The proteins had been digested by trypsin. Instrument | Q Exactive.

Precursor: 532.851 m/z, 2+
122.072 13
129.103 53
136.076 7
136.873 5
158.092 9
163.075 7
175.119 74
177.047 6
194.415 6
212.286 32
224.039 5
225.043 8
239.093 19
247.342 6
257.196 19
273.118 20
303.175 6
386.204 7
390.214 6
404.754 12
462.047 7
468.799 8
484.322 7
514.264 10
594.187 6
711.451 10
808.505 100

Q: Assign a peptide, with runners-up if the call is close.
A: KKPNLVIRP
Confidence in the match: near certain, 99%
Could also be: nothing close

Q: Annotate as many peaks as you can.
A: 257.196 -> b2 | 404.754 -> y7++ | 468.799 -> y8++ | 484.322 -> y4 | 711.451 -> y6 | 808.505 -> y7